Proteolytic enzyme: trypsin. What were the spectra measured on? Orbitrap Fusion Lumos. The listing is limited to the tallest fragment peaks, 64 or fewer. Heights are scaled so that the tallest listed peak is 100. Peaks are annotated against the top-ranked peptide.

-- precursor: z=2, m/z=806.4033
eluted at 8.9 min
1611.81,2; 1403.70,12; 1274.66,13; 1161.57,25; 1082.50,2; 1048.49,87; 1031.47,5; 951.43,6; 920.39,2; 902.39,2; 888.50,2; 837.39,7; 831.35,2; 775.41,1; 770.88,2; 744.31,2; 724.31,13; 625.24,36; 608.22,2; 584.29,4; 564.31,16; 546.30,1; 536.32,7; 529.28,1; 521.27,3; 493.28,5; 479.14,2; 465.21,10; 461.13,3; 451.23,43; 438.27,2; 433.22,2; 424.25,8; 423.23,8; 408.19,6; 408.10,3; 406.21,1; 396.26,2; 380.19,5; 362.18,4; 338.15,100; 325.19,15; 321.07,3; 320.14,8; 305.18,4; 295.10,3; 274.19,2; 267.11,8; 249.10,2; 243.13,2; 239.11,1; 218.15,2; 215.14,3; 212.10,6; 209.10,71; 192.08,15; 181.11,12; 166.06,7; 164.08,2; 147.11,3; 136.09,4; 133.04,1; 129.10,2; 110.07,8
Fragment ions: {"147.11": "y1", "218.15": "y2", "305.18": "y3", "465.21": "y4", "625.24": "y5", "724.31": "y6", "837.39": "y7", "951.43": "y8", "1048.49": "y9", "1161.57": "y10", "1274.66": "y11", "1403.70": "y12", "770.88": "y13^2+", "209.10": "b2", "338.15": "b3", "451.23": "b4", "564.31": "b5", "775.41": "b7", "888.50": "b8", "129.10": "y1-H2O", "608.22": "y5-NH3", "1031.47": "y9-NH3", "320.14": "b3-H2O", "433.22": "b4-H2O", "546.30": "b5-H2O", "181.11": "a2", "423.23": "a4", "212.10": "internal-PN", "215.14": "internal-EI-CO", "239.11": "internal-HE-CO", "243.13": "internal-EI", "249.10": "internal-HE-H2O", "267.11": "internal-HE", "321.07": "internal-C(cam)C(cam)", "325.19": "internal-LPN", "362.18": "internal-HEI-H2O", "380.19": "internal-HEI", "408.10": "internal-C(cam)C(cam)S", "424.25": "internal-PNLV", "438.27": "internal-ILPN", "479.14": "internal-C(cam)C(cam)SA", "493.28": "internal-HEIL", "584.29": "internal-PNLVC(cam)", "110.07": "H immonium", "133.04": "C(cam) immonium"}
Best candidate: AHEILPNLVC(cam)C(cam)SAK (0.99)
PTMs: carbamidomethylation on C10 and carbamidomethylation on C11 | Formula: C68H114N20O21S2 | Theoretical neutral mass: 1610.7909 Da | Share of listed intensity explained: 89% | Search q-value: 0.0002 | Observed mass: 1610.792 Da | Residues whose order the peaks leave open: none